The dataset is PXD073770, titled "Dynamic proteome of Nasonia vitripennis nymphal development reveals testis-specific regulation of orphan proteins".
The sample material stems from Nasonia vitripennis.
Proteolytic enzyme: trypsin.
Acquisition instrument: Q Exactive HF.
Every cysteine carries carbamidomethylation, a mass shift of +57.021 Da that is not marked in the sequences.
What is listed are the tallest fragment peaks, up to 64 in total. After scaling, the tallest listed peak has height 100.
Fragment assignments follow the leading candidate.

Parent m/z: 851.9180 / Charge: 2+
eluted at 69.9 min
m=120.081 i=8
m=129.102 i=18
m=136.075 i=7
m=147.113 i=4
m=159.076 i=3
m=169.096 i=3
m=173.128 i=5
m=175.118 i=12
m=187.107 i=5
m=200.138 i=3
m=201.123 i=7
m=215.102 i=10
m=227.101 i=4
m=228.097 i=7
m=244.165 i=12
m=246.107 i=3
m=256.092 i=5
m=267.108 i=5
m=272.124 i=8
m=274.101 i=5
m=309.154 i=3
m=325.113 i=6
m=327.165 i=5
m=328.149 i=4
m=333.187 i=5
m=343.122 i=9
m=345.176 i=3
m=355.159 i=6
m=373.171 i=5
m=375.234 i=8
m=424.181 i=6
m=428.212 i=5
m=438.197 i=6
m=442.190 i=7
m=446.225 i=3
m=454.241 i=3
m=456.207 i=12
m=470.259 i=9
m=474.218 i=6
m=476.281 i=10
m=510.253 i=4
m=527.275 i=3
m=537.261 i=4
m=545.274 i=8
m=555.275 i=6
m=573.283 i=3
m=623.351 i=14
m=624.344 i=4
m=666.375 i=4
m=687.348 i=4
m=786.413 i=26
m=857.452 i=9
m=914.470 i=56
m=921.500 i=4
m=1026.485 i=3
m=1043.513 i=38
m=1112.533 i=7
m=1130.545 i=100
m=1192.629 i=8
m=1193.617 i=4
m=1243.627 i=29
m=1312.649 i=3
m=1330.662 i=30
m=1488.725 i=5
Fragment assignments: 120.081 is Imm-F, 136.075 is Imm-Y, 159.076 is internal GT, 173.128 is internal SL-CO, 175.118 is y_1, 187.107 is a_2, 201.123 is internal SL, 215.102 is b_2, 228.097 is internal GTS-H2O, 246.107 is internal GTS, 256.092 is internal DGT-H2O, 272.124 is b_3, 274.101 is internal DGT, 345.176 is a_4, 355.159 is b_4-H2O, 373.171 is b_4, 375.234 is y_3, 442.190 is b_5-H2O, 476.281 is y_4, 555.275 is b_6-H2O, 573.283 is b_6, 623.351 is y_5, 786.413 is y_6, 857.452 is y_7, 914.470 is y_8, 1026.485 is y_9-NH3, 1043.513 is y_9, 1112.533 is y_10-H2O, 1130.545 is y_10, 1243.627 is y_11, 1312.649 is y_12-H2O, 1330.662 is y_12, 1488.725 is y_14
Call: VDGTSLSEGAYFTSIR
Confidence: 99%
Elemental formula: C74H115N19O27
Precursor mass error: +0.3 ppm
Bond coverage: 13 of 15
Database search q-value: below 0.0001
Protein: Tripeptidyl-peptidase 2 (100122357, A0A7M7IQV3)
Residues: 607-622
Protein's organism: Nasonia vitripennis
Observed mass: 1701.821 Da